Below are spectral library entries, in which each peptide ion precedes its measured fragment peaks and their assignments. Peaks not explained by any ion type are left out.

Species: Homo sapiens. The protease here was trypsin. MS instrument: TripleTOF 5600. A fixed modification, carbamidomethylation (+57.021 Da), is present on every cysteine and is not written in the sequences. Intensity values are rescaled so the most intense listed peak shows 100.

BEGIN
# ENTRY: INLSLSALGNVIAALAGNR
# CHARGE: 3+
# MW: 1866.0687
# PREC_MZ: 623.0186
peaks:
picco 672.369 int. 100 "y7"
picco 417.215 int. 54 "y4"
picco 228.134 int. 44 "b2"
picco 530.304 int. 44 "y5"
picco 86.096 int. 41 "L/I immonium"
picco 785.467 int. 39 "y8"
picco 1055.591 int. 38 "y11"
picco 699.397 int. 26 "b7"
picco 601.351 int. 24 "y6"
picco 346.186 int. 22 "y3"
picco 812.478 int. 20 "b8"
picco 1065.573 int. 17 "b11-NH3"
picco 681.393 int. 16 "b7-H2O"
picco 329.156 int. 15 "y3-NH3"
picco 523.321 int. 15 "b5-H2O"
picco 869.510 int. 15 "b9"
picco 410.236 int. 14 "b4-H2O"
picco 795.447 int. 14 "b8-NH3"
picco 541.325 int. 13 "b5"
END
Probability correct: 0.99

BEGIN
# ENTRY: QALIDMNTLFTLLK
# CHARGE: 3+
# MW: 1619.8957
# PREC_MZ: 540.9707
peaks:
picco 621.402 int. 100 "y5"
picco 734.492 int. 48 "y6"
picco 523.289 int. 26 "b5-H2O"
picco 120.082 int. 22 "F immonium"
picco 260.202 int. 22 "y2"
picco 1178.597 int. 20 "y10-NH3"
picco 887.427 int. 17 "b8"
picco 949.581 int. 17 "y8"
picco 589.311 int. 17 "y10-H2O²⁺"
picco 931.560 int. 17 "y8-H2O"
picco 187.143 int. 15 "y3²⁺"
picco 786.375 int. 13 "b7"
picco 313.184 int. 13 "b3"
picco 524.273 int. 13 "b5-NH3"
picco 654.339 int. 13 "b6-H2O"
picco 835.531 int. 9 "y7"
END
Probability correct: 0.99